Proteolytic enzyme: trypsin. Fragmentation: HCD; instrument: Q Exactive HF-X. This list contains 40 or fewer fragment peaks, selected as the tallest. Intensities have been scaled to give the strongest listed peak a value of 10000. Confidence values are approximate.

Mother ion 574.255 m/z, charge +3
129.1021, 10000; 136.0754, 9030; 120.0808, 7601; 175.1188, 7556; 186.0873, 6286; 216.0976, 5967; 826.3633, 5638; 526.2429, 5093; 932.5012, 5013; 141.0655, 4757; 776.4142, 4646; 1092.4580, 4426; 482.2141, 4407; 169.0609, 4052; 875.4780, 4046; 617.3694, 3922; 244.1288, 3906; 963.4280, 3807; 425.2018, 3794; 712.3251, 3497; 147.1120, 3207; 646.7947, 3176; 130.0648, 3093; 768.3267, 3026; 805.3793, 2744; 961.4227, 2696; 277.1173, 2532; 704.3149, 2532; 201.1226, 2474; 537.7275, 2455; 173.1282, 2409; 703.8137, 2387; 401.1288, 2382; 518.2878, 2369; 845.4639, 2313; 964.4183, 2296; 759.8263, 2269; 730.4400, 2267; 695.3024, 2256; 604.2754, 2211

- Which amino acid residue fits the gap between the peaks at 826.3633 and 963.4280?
  The match is histidine (H): gap 137.0647, residue mass 137.0589.

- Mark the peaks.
  120.0808  Imm-F
169.0609  b2-NH3
173.1282  internal TV-CO
175.1188  y1
186.0873  b2
201.1226  internal TV
216.0976  internal NT
425.2018  y3
482.2141  y7++
526.2429  y4
537.7275  y8-H2O++
646.7947  y10++
695.3024  y5-NH3
703.8137  y11++
704.3149  y11++ M+1
712.3251  y5
759.8263  y12-NH3++
768.3267  y12++
826.3633  y6
963.4280  y7
1092.4580  y8

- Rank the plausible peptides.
  ANENTVEHNWTFCR
Chance of being right: 0.99
Next best: none found